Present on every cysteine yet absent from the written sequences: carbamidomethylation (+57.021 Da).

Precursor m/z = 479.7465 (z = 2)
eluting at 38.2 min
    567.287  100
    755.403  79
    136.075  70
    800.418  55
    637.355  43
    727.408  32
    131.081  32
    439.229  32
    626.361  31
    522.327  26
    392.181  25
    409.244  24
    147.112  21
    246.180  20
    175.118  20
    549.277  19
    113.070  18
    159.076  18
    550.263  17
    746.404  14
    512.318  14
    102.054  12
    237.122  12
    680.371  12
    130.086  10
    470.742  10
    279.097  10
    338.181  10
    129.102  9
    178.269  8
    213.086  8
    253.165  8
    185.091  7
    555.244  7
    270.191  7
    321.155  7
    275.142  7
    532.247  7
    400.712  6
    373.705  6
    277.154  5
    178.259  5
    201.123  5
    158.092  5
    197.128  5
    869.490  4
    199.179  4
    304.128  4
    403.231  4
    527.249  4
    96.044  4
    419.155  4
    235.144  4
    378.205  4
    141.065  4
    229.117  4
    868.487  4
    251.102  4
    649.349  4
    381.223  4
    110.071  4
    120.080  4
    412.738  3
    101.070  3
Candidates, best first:
#1 GTYDIYVK (0.99)
Modifications: none; Molecular formula: C45H67N9O14; Mass error: -2.4 ppm; Explained intensity: 40%; Bonds covered: 6 of 7; Protein match: Protein kinase cAMP-dependent type II regulatory subunit beta (PRKAR2B, A0A096NGU8); Location: 200-207
Matched peaks:
y1-18	129.102
y1-17	130.086
a2	131.081
Y immonium	136.075
b2-18	141.065
y1	147.112
b2	159.076
y2	246.180
b3-18	304.128
int YDI	392.181
y6(2+)	400.712
y3	409.244
b4-18	419.155
parent-18(2+)	470.742
y4	522.327
int YDIY	555.244
y5	637.355
y6	800.418

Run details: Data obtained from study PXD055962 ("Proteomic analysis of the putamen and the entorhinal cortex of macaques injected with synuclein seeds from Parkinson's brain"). Recorded for this sample: organism: Papio (baboon). Proteins were cut into peptides with trypsin. Setup: Orbitrap Fusion Lumos, HCD.